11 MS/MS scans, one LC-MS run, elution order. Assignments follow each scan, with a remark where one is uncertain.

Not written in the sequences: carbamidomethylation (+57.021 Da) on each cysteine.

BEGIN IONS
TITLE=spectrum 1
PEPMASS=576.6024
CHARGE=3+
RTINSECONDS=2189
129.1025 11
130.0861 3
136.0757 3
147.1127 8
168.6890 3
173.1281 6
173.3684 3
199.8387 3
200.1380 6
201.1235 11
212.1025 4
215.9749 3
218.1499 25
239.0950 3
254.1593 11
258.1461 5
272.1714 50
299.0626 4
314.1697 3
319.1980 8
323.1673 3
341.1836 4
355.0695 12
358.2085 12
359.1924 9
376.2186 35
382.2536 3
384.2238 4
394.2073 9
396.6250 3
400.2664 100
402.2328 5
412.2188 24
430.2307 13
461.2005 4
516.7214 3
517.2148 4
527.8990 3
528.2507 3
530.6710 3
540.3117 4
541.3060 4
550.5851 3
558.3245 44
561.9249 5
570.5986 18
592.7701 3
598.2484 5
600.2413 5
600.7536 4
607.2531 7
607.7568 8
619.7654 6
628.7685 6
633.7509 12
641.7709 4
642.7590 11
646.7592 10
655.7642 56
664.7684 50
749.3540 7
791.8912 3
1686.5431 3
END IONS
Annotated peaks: -
Match: unassigned

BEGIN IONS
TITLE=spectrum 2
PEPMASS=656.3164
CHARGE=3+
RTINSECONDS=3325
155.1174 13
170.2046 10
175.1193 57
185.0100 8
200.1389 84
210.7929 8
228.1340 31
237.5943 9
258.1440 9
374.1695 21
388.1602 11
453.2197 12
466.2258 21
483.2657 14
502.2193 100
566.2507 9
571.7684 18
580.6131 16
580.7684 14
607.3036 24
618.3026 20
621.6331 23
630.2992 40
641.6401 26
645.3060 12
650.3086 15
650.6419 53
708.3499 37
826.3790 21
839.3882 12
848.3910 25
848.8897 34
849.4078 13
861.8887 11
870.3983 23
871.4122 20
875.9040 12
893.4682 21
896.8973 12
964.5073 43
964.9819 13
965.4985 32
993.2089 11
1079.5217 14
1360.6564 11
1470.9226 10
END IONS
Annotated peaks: -
Match: not identified

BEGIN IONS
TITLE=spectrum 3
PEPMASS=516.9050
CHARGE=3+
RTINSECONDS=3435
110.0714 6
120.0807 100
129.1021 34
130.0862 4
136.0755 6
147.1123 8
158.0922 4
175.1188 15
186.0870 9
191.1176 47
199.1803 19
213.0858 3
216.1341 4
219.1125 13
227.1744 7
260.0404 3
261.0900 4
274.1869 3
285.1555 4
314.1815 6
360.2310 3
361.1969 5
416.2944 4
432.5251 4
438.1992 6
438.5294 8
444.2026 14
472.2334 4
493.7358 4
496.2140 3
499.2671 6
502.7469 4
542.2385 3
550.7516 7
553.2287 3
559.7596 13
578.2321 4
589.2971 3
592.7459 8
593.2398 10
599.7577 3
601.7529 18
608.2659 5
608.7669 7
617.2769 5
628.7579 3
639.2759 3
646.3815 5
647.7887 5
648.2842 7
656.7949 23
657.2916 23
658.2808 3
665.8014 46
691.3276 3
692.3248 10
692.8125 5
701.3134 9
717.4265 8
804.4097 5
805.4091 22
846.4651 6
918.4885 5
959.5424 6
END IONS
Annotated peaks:
m/z 147.1123: y1
m/z 559.7596: y9^2
m/z 617.2769: y10^2
m/z 665.8014: y11^2
m/z 444.2026: y11^3
m/z 701.3134: y12^2
m/z 219.1125: b2
m/z 129.1021: y1-H2O
m/z 130.0862: y1-NH3
m/z 550.7516: y9-H2O^2
m/z 608.2659: y10-H2O^2
m/z 608.7669: y10-NH3^2
m/z 656.7949: y11-H2O^2
m/z 657.2916: y11-NH3^2
m/z 692.8125: y12-NH3^2
m/z 191.1176: a2
m/z 213.0858: internal PD
m/z 120.0807: imm(F)
m/z 136.0755: imm(Y)
Match: FAPDDNYSIKVNK with a calcium ion in place of two protons (+37.947 Da) (unlocalised)
Assignment confidence: 90%
Other possibilities: -

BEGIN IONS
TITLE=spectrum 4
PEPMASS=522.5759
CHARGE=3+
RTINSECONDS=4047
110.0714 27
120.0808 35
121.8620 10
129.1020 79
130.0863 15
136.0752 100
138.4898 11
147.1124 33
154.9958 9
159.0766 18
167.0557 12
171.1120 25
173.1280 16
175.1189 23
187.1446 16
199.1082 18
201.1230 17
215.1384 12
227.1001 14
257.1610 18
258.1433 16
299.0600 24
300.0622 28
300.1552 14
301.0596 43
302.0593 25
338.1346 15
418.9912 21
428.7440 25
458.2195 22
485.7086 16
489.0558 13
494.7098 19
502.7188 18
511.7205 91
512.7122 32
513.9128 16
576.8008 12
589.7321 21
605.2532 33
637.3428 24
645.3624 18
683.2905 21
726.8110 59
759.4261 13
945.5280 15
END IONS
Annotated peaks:
m/z 147.1124: y1
m/z 605.2532: y10^2
m/z 683.2905: y12^2
m/z 726.8110: y13^2
m/z 201.1230: b2
m/z 258.1433: b3
m/z 129.1020: y1-H2O
m/z 130.0863: y1-NH3
m/z 257.1610: y2-H2O
m/z 173.1280: a2
Match: ISGVPIVDNNEDQK plus a calcium ion in place of two protons (+37.947 Da), site not determined
Assignment confidence: 40%
Other possibilities: -

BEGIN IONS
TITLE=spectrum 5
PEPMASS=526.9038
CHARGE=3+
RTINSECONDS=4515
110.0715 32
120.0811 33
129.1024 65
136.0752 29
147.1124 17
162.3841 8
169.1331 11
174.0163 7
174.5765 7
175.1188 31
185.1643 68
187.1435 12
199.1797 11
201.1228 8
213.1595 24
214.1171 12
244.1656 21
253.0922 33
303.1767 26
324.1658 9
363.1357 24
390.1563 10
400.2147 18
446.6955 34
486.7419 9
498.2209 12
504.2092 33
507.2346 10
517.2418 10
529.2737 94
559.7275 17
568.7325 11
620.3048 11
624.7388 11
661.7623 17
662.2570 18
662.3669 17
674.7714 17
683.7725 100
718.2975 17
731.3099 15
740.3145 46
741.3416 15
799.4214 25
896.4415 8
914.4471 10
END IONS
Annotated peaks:
m/z 175.1188: y1
m/z 303.1767: y2
m/z 529.2737: y4
m/z 390.1563: y6^2
m/z 446.6955: y7^2
m/z 504.2092: y8^2
m/z 568.7325: y9^2
m/z 683.7725: y11^2
m/z 740.3145: y12^2
m/z 213.1595: b2
m/z 559.7275: y9-H2O^2
m/z 624.7388: y10-NH3^2
m/z 674.7714: y11-H2O^2
m/z 731.3099: y12-H2O^2
m/z 185.1643: a2
Match: VLTEEDLPDPEQR + a calcium ion in place of two protons (+37.947 Da) (site open)
Assignment confidence: 90%
Other possibilities: -

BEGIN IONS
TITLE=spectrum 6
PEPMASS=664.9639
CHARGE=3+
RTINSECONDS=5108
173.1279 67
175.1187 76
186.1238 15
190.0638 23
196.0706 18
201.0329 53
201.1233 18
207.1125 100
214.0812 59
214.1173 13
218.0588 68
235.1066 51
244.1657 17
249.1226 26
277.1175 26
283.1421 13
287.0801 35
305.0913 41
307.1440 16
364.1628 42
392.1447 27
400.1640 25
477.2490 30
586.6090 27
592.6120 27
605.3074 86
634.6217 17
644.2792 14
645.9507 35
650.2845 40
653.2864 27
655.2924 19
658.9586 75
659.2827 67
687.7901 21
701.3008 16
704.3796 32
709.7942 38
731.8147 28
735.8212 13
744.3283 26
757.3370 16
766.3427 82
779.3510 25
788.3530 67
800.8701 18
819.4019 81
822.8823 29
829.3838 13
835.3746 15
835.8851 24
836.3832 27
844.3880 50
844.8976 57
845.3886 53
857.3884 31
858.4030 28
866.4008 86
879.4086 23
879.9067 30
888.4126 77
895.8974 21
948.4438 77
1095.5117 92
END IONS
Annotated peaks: -
Match: no peptide assigned

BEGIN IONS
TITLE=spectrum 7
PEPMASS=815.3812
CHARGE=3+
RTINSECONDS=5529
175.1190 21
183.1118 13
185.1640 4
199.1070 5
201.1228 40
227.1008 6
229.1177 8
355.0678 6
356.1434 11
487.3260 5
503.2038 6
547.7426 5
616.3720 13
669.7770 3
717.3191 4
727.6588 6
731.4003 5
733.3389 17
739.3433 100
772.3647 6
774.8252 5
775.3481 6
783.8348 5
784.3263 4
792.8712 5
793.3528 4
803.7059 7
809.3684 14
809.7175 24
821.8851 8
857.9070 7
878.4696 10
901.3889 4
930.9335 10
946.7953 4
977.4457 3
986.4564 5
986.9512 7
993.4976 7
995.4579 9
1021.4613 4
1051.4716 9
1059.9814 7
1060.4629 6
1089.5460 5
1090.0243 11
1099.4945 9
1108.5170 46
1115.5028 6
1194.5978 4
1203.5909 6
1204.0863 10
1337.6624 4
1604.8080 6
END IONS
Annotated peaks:
m/z 175.1190: y1
m/z 487.3260: y4
m/z 616.3720: y5
m/z 731.4003: y6
m/z 878.4696: y7
m/z 993.4976: y8
m/z 821.8851: y14^2
m/z 930.9335: y16^2
m/z 995.4579: y17^2
m/z 1059.9814: y18^2
m/z 1108.5170: y19^2
m/z 739.3433: y19^3
m/z 772.3647: y20^3
m/z 229.1177: b2
m/z 783.8348: b14^2
m/z 986.4564: y17-H2O^2
m/z 986.9512: y17-NH3^2
m/z 1051.4716: y18-NH3^2
m/z 1099.4945: y19-H2O^2
m/z 717.3191: b13-H2O^2
m/z 774.8252: b14-H2O^2
m/z 201.1228: a2
m/z 809.3684: precursor-H2O^3
m/z 199.1070: internal PE-CO
m/z 227.1008: internal PE
m/z 356.1434: internal PEE
Match: EVPEEFAPGISKEDFDEIAKR and a calcium ion in place of two protons (+37.947 Da), position not fixed by the fragments
Assignment confidence: 90%
Other possibilities: -

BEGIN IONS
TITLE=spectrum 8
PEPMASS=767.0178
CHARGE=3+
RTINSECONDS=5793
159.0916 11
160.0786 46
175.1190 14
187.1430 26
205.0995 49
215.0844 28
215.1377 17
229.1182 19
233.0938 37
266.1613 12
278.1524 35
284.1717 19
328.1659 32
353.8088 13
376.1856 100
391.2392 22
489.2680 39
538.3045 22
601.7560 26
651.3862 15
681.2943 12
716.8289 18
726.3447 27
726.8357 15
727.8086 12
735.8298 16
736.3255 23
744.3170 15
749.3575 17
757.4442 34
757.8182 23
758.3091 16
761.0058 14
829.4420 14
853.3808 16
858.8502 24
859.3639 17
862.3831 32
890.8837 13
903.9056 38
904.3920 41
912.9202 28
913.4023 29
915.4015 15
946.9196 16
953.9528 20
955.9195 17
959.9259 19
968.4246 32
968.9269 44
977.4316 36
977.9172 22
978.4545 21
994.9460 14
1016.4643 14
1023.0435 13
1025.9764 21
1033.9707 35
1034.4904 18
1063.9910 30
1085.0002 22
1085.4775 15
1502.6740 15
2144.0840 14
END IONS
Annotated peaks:
m/z 284.1717: y2
m/z 862.3831: y14^2
m/z 912.9202: y15^2
m/z 977.4316: y16^2
m/z 1033.9707: y17^2
m/z 233.0938: b2
m/z 266.1613: y2-H2O
m/z 853.3808: y14-H2O^2
m/z 903.9056: y15-H2O^2
m/z 904.3920: y15-NH3^2
m/z 968.4246: y16-H2O^2
m/z 968.9269: y16-NH3^2
m/z 215.0844: b2-H2O
m/z 328.1659: b3-H2O
m/z 205.0995: a2
m/z 761.0058: precursor-H2O^3
m/z 159.0916: imm(W)
Match: MTIETGSEPQVYNVEIWHK plus a calcium ion in place of two protons (+37.947 Da), site not determined
Assignment confidence: 40%
Other possibilities: -

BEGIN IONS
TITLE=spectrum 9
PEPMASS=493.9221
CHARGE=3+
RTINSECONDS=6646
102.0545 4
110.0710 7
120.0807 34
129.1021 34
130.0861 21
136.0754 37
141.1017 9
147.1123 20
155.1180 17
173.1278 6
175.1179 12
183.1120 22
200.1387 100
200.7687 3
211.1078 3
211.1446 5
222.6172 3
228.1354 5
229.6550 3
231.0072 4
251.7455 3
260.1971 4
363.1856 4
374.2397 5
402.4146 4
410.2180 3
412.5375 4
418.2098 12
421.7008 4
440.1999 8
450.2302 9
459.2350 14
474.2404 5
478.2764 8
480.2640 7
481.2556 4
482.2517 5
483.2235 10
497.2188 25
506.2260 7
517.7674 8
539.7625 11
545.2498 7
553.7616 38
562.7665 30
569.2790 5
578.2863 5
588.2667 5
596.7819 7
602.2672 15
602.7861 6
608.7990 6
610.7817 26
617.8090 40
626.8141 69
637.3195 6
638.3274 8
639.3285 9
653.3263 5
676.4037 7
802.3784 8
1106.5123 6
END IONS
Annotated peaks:
m/z 147.1123: y1
m/z 260.1971: y2
m/z 374.2397: y3
m/z 578.2863: y10^2
m/z 626.8141: y11^2
m/z 418.2098: y11^3
m/z 228.1354: b2
m/z 1106.5123: b10
m/z 129.1021: y1-H2O
m/z 130.0861: y1-NH3
m/z 569.2790: y10-H2O^2
m/z 617.8090: y11-H2O^2
m/z 211.1078: b2-NH3
m/z 200.1387: a2
m/z 120.0807: imm(F)
Match: NIPILPFSADNIK with a calcium ion in place of two protons (+37.947 Da) (unlocalised)
Assignment confidence: 40%
Other possibilities: -

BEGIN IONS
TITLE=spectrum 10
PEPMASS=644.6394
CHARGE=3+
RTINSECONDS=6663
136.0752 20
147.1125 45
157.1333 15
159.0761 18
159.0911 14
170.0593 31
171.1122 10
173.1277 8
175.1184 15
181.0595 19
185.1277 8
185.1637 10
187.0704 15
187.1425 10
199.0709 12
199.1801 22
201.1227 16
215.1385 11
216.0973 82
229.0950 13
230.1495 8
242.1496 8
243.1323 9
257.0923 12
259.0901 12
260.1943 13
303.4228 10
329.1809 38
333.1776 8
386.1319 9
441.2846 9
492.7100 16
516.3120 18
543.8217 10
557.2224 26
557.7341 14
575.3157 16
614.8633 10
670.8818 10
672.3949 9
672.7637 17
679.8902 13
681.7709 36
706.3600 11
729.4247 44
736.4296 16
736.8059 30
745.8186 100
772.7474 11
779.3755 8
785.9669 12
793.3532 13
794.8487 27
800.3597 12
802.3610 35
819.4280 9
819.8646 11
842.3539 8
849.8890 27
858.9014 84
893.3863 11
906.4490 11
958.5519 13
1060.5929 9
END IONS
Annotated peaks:
m/z 147.1125: y1
m/z 333.1776: y3
m/z 575.3157: y5
m/z 706.3600: y6
m/z 819.4280: y7
m/z 745.8186: y12^2
m/z 802.3610: y13^2
m/z 858.9014: y14^2
m/z 216.0973: b2
m/z 329.1809: b3
m/z 800.3597: b13^2
m/z 893.3863: b15^2
m/z 736.8059: y12-H2O^2
m/z 793.3532: y13-H2O^2
m/z 849.8890: y14-H2O^2
m/z 199.0709: b2-NH3
m/z 819.8646: b14-H2O^2
m/z 159.0761: internal GE-CO
m/z 187.0704: internal GE
m/z 215.1385: internal EL-CO
m/z 242.1496: internal QL
m/z 243.1323: internal EL
Match: SQLIPFMEELMNKGEK and a potassium ion in place of a proton (+37.956 Da), position not fixed by the fragments
Assignment confidence: 90%
Other possibilities: -

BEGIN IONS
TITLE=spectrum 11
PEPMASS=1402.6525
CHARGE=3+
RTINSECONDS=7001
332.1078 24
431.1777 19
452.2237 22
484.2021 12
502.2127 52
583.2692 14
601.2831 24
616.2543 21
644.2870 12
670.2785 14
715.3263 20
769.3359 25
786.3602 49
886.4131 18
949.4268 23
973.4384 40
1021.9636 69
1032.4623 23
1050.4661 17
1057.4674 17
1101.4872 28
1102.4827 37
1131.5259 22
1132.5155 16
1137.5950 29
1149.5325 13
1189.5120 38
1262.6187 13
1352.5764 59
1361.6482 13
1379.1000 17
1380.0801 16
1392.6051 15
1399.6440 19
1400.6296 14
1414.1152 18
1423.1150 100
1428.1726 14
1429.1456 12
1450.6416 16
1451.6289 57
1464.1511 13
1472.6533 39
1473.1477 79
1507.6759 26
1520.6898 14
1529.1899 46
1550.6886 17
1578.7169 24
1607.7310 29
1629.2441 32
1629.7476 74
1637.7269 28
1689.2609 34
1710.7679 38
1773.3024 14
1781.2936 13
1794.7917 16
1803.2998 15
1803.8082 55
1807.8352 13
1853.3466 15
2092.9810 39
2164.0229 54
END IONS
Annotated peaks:
m/z 452.2237: y3
m/z 886.4131: y7
m/z 973.4384: y8
m/z 1102.4827: y9
m/z 1189.5120: y10
m/z 1352.5764: y11
m/z 1451.6289: y12
m/z 1550.6886: y13
m/z 1637.7269: y14
m/z 1807.8352: y16
m/z 2092.9810: y19
m/z 2164.0229: y20
m/z 1423.1150: y27^2
m/z 1472.6533: y28^2
m/z 1529.1899: y29^2
m/z 1578.7169: y30^2
m/z 1629.2441: y31^2
m/z 1710.7679: y32^2
m/z 1803.2998: y34^2
m/z 502.2127: b5
m/z 601.2831: b6
m/z 715.3263: b7
m/z 786.3602: b8
m/z 949.4268: b9
m/z 1050.4661: b10
m/z 1149.5325: b11
m/z 1262.6187: b12
m/z 1414.1152: y27-H2O^2
m/z 1464.1511: y28-NH3^2
m/z 1520.6898: y29-NH3^2
m/z 1794.7917: y34-NH3^2
m/z 484.2021: b5-H2O
m/z 583.2692: b6-H2O
m/z 769.3359: b8-NH3
m/z 1032.4623: b10-H2O
m/z 1131.5259: b11-H2O
m/z 1132.5155: b11-NH3
m/z 332.1078: internal SDE
m/z 431.1777: internal VSDE
m/z 1473.1477: y28^2 iso1
m/z 1629.7476: y31^2 iso1
m/z 1803.8082: y34^2 iso1
Match: AVSDEVNAYTVIVPTAASTDAPTSGLSVVYSESGTFENYR and a calcium ion in place of two protons (+37.947 Da), position not fixed by the fragments
Assignment confidence: 90%
Other possibilities: -

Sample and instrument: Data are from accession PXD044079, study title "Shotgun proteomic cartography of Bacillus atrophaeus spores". In terms of species, the sample is from Bacillus atrophaeus ATCC 9372. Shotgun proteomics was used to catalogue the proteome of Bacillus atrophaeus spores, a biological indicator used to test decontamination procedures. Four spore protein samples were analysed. The sample: strain: ATCC 9372; material: spores; extract: SDS-PAGE single band, trypsin digest. Digestion of the proteins employed trypsin. The instrument was Q Exactive HF.